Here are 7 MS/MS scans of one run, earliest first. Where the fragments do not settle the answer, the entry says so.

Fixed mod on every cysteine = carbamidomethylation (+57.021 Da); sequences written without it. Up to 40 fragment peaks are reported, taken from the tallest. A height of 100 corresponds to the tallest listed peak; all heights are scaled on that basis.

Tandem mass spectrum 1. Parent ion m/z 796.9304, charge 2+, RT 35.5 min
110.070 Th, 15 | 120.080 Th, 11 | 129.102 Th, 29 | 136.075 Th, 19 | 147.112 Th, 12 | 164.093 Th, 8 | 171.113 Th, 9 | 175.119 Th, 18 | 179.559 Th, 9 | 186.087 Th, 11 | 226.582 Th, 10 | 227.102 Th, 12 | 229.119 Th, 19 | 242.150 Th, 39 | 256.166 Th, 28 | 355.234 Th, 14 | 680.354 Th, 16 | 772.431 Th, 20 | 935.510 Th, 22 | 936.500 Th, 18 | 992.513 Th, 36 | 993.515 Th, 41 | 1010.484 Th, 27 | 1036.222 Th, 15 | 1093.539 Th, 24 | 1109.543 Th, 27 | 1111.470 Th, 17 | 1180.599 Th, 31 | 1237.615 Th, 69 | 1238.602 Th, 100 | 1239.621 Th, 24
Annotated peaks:
mz,ion
175.119,y1 +R
772.431,y7
992.513,y9 +GY
1180.599,y11 +ST
1237.615,y12 +G
242.150,b3 +AGI
355.234,b4 +I
136.075,immonium Y
993.515,y9 isotope
Interpretation: AGIIGSTGYAGQELVR isolated at M+1 (prob. 0.90)

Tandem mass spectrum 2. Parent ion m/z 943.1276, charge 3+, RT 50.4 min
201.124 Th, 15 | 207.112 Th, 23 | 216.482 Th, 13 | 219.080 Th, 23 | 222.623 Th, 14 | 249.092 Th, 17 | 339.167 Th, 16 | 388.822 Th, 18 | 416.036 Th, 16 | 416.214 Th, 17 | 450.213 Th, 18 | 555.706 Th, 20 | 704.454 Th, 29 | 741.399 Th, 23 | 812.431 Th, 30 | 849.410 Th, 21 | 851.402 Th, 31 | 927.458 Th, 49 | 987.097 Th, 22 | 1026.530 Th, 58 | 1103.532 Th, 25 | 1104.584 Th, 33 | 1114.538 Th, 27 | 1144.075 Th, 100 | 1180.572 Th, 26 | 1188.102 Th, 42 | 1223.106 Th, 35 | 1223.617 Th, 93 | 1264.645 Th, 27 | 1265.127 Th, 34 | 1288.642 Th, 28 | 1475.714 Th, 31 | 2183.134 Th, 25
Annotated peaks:
mz,ion
741.399,y7
812.431,y8 +A
927.458,y9 +D
1026.530,y10 +V
1288.642,y12 +YV
1144.075,y20^2
1223.106,y22^2 +AS
207.112,a2
1223.617,y22^2 isotope
Interpretation: SFM(+15.99)ASPSTIEREWYVVDATGHTLGR isolated at M+1 (prob. 0.90)

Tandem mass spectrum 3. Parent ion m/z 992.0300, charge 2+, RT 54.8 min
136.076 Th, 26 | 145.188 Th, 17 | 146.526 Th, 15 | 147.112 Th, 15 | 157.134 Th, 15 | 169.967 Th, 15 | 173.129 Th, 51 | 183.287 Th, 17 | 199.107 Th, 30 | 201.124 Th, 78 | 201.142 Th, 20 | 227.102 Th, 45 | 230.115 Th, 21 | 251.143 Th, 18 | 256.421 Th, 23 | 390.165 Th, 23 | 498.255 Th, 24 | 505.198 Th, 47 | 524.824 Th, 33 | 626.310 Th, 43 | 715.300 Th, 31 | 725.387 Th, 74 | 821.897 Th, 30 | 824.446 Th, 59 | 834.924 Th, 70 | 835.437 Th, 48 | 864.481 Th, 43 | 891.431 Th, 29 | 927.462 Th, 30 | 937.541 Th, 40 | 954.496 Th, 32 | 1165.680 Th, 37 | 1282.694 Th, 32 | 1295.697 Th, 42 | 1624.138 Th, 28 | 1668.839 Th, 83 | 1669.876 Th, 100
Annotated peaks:
mz,ion
147.112,y1 +K
498.255,y4 +TYS
626.310,y5 +Q
725.387,y6 +V
824.446,y7 +V
937.541,y8 +L
1668.839,y14
834.924,y14^2
201.124,b2 +SL
173.129,a2
199.107,internal PE-CO
227.102,internal PE
230.115,internal QT
390.165,internal PEY
136.076,immonium Y
Interpretation: SLIPEYDNLLVVQTYSK isolated at M+1 (prob. 0.99)

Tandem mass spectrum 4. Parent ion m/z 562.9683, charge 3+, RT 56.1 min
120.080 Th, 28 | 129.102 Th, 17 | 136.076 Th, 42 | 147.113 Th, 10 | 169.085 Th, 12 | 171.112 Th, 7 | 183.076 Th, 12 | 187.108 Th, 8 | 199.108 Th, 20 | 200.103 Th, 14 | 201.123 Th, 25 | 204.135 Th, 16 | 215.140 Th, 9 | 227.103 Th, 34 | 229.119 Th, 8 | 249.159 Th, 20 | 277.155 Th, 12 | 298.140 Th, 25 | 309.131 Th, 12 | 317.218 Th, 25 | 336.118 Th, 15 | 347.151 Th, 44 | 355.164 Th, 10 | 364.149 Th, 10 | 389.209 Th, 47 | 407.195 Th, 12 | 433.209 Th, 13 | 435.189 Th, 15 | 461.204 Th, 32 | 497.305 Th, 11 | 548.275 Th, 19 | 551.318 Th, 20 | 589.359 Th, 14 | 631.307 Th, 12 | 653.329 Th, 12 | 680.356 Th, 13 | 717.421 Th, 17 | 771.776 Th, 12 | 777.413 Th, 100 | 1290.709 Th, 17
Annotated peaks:
mz,ion
147.113,y1 +K
204.135,y2 +G
317.218,y3 +I
551.318,y5 +AY
680.356,y6 +E
777.413,y7 +P
389.209,y7^2
277.155,b2 +IY
548.275,b5 +GDV
129.102,y1-H2O
187.108,y2-NH3
249.159,a2
171.112,internal IG
199.108,internal PE-CO
215.140,internal TI
227.103,internal PE
298.140,internal PEA
336.118,internal YGD
364.149,internal EAY
435.189,internal YGDV
461.204,internal PEAY
631.307,internal PEAYIG
120.080,immonium F
136.076,immonium Y
Interpretation: IYGDVFTIPEAYIGK isolated at M+1 (prob. 0.99)

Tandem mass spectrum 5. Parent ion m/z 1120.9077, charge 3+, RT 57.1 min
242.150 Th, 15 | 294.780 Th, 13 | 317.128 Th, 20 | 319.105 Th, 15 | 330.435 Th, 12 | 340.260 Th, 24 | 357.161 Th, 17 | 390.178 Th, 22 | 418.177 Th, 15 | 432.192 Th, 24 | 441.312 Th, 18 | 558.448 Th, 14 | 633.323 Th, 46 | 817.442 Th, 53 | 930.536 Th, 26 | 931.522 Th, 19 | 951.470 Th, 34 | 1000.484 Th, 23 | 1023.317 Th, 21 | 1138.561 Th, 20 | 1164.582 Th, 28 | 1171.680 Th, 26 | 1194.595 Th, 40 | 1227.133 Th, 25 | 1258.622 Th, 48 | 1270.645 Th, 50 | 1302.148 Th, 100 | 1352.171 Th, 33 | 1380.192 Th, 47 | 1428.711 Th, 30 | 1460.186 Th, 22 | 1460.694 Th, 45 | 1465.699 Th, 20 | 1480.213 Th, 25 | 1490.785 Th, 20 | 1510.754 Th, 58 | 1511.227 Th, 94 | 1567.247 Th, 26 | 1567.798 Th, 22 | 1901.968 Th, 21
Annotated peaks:
mz,ion
633.323,y5
817.442,y7 +AI
930.536,y8 +I
1171.680,y10 +QI
1000.484,y18^2
1194.595,y21^2 +IQF
1258.622,y23^2 +GA
1302.148,y24^2 +S
1380.192,y26^2 +GV
1460.186,y27^2 +C
1510.754,y28^2 +T
1567.247,y29^2 +I
340.260,b3 +LII
441.312,b4 +T
242.150,internal IQ
317.128,internal CGV
418.177,internal TCGV
432.192,internal ITCG
1460.694,y27^2 isotope
Interpretation: LIITCGVSGAIQFVAGM(+15.99)DHSDQIIAINKDEK isolated at M+1 (prob. 0.80); LIITCGVSGAIQFVAGMDH(+15.99)SDQIIAINKDEK isolated at M+1 (prob. 0.10)

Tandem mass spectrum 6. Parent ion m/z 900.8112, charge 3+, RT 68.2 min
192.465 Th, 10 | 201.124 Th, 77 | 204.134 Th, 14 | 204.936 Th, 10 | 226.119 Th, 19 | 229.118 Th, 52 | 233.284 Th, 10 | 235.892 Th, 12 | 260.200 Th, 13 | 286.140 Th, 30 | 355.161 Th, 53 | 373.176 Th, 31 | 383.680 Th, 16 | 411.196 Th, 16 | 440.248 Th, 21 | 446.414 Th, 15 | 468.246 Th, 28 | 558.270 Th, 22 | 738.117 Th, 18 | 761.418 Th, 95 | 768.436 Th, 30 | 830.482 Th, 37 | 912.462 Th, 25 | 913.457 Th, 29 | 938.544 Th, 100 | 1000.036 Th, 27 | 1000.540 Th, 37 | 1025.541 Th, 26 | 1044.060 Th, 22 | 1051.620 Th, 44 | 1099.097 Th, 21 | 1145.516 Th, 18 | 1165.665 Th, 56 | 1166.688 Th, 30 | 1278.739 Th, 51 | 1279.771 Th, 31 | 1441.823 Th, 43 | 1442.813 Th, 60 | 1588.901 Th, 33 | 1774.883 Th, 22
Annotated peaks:
mz,ion
768.436,y6
938.544,y8 +GL
1051.620,y9 +I
1165.665,y10 +N
1278.739,y11 +L
1441.823,y12 +Y
1588.901,y13 +F
1000.540,y17^2
1044.060,y18^2 +S
229.118,b2 +DL
286.140,b3 +G
373.176,b4 +S
355.161,b4-H2O
468.246,b5-H2O
201.124,a2
226.119,internal PQ
Interpretation: DLGSIQSPQN(+0.98)AFYLNIGLETLHLR (prob. 0.45); DLGSIQSPQNAFYLNIGLETLHLR isolated at M+1 (prob. 0.30); DLGSIQSPQ(+0.98)NAFYLNIGLETLHLR (prob. 0.15)

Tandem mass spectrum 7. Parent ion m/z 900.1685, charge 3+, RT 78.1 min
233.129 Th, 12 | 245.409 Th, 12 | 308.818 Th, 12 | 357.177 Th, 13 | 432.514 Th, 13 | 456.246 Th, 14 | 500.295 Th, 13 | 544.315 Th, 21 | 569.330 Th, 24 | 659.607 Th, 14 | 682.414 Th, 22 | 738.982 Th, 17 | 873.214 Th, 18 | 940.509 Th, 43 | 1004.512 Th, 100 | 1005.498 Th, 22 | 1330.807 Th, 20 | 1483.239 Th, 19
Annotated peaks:
mz,ion
1004.512,y10
357.177,b4
456.246,b5 +V
569.330,b6 +L
682.414,b7 +L
544.315,internal PYGII
Interpretation: GLADVLLPYGIIVNAIAP(+15.99)GPTATSMVK isolated at M+1 (prob. 0.35); GLADVLLPYGIIVNAIAPGPTATSM(+15.99)VK isolated at M+1 (prob. 0.20); GLADVLLPYGIIVN(+0.98)AIAPGPTATSM(+15.99)VK (prob. 0.05)

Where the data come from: The study's record names Anaerostipes caccae and Pseudoramibacter alactolyticus. The sample: material: cells; time: mid-exponential phase. Enzyme: trypsin. MS instrument: Q Exactive | fragmentation: HCD.